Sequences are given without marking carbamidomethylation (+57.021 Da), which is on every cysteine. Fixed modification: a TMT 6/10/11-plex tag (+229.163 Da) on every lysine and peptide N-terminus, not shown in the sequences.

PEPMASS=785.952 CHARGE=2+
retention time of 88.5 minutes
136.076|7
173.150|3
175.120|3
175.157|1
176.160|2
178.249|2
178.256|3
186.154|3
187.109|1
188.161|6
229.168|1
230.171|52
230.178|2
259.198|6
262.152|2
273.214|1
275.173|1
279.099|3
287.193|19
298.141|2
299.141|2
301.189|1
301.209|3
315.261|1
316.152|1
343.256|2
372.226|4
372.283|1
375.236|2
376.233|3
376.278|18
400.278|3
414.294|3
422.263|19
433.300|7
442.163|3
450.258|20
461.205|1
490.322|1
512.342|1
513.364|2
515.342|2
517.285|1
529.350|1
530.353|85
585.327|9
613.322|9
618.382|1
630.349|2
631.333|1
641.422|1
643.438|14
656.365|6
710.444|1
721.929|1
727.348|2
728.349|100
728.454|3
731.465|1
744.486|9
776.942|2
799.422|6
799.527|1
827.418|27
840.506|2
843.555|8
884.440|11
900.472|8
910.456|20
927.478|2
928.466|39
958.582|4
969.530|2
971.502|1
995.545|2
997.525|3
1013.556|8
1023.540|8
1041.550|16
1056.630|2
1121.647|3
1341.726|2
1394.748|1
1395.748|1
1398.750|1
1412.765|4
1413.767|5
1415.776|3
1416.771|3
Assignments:
mz,ion
136.076,Y immonium
230.171,whole tag
259.198,a1
279.099,internal-YD
287.193,b1
298.141,internal-DVT-H2O
316.152,internal-DVT
376.278,y1
422.263,a2
433.300,y2
442.163,internal-YYD
450.258,b2
512.342,y3-H2O
530.353,y3
585.327,a3
613.322,b3
643.438,y4
728.349,b4
744.486,y5
776.942,precursor-H2O++
799.422,a5
827.418,b5
843.555,y6
900.472,a6
910.456,b6-H2O
928.466,b6
958.582,y7
1013.556,a7
1023.540,b7-H2O
1041.550,b7
1121.647,y8
Matches:
  GYYDVTLPGK: very high, 99%
Modified residues: only the fixed ones
Bond coverage: 9 of 9
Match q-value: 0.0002
Taxon: Desulfitobacterium hafniense
Measured neutral mass: 1569.889 Da
Likely also present: ALTPIDIQNK, charge 2, m/z 785.99; its peaks: b2 414.294, y2 490.322, b3 515.342, y3 618.382, y4 731.465, b6 840.506, y7 1056.630

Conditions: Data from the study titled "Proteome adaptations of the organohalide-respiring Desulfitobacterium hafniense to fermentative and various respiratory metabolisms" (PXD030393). The sample comes from Desulfitobacterium hafniense DCB-2. Sample conditions: strain: DCB-2; material: cells; extract: OFF-Gel peptide fraction; fraction: 07. Digested with trypsin. Fragmentation by HCD; spectra measured on Orbitrap Fusion Lumos.